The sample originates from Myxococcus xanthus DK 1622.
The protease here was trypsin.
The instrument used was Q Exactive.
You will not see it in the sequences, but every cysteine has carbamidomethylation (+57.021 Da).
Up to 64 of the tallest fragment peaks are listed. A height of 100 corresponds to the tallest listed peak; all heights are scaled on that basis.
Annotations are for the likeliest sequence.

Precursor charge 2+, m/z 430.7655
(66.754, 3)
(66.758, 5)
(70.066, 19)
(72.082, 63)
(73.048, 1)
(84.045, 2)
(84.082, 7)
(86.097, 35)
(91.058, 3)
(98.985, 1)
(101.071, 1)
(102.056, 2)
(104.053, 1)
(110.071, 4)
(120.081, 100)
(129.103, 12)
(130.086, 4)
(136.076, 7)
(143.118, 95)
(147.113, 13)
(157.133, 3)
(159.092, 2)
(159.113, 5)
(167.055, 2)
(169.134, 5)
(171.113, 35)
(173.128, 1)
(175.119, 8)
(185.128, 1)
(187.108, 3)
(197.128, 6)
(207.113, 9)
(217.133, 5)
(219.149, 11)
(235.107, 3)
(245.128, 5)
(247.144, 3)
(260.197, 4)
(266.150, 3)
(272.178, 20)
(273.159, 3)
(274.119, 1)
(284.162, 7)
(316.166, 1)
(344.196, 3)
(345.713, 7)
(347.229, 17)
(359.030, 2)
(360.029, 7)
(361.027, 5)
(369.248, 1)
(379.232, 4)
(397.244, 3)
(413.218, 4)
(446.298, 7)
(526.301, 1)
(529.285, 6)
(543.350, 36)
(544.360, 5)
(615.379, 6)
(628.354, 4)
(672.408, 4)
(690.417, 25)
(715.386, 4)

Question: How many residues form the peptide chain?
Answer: The peptide is 8 residues long.

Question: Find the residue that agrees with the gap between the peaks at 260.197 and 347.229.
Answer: The two peaks differ by 87.032; this matches serine (S), residue mass 87.032.

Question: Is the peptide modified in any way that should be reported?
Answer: No, none to report.

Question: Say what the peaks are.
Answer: y1 +K (147.113), y2 +L (260.197), y3 +S (347.229), y4 +V (446.298), y5 +P (543.350), y5^2 (272.178), y6 +F (690.417), y6^2 (345.713), b2 +AV (171.113), y1-H2O (129.103), y1-NH3 (130.086), y6-H2O (672.408), a2 (143.118), int VS-CO (159.113), int PV-CO (169.134), int VS (187.108), int PV (197.128), int FP-CO (217.133), int VF-CO (219.149), int FP (245.128), int VF (247.144), int PVS-H2O (266.150), int PVS (284.162), int VFP (344.196), int PVSL (397.244), imm(P) (70.066), imm(V) (72.082), imm(K-NH3) (84.082), imm(L/I) (86.097), imm(F) (120.081)

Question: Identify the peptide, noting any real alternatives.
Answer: AVFPVSLK (0.99)

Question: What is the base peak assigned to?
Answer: mz=120.081; ion=imm(F); description=the immonium ion of phenylalanine